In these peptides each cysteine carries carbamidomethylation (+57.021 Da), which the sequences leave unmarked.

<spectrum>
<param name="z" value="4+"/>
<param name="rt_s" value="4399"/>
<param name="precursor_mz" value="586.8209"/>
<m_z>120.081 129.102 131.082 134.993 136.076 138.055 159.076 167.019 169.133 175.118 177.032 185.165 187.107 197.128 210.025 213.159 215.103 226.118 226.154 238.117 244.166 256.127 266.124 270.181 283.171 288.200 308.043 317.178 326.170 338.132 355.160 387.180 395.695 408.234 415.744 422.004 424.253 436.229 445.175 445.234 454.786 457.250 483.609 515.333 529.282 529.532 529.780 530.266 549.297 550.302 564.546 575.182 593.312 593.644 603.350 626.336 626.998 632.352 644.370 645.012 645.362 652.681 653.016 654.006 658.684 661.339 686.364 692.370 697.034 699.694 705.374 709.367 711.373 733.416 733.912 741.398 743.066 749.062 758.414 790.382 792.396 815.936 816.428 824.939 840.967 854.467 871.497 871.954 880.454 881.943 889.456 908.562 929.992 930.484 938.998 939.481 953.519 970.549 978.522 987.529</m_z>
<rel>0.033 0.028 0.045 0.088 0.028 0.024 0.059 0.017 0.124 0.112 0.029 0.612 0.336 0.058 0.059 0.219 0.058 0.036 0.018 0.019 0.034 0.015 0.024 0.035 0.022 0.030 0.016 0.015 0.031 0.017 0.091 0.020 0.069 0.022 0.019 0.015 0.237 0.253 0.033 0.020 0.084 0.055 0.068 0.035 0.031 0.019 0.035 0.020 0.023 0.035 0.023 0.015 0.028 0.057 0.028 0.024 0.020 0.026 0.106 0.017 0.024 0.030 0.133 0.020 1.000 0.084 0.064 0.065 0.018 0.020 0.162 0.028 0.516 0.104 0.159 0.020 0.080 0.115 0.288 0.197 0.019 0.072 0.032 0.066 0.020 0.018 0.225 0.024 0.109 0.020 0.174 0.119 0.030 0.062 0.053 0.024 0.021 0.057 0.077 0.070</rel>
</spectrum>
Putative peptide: VLGTPVETIELTEDRRAFAAR
Posterior probability: 90%
Theoretical neutral mass: 2343.2547 Da
Precursor mass error: -0.1 ppm
Explained intensity: 52%
Residues the ladder does not order: T8-D14, R15-A20
Ions assigned:
Imm-F	120.08
internal-GT-CO	131.08
internal-GT	159.08
internal-PV-CO	169.13
y1+	175.12
a2+	185.17
internal-PV	197.13
b2+	213.16
internal-GTP-H2O	238.12
internal-GTP	256.13
b3+	270.18
y7+++	283.17
internal-PVE	326.17
y7-NH3++	415.74
y7++	424.25
y14+++	550.30
y15+++	593.31
y15+++ M+1	593.64
y16+++	626.34
y17+++	658.68
y18+++	692.37
y12-NH3++	709.37
y19+++	711.37
y20+++	749.06
y14-H2O++	815.94
y14-NH3++	816.43
y14++	824.94
y15-H2O++	880.45
y15++	889.46
y16-H2O++	929.99
y16-NH3++	930.48
y16++	939.00
y17-H2O++	978.52
y17++	987.53

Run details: The material is from Homo sapiens. Enzyme: trypsin. Precursor fragmentation: HCD.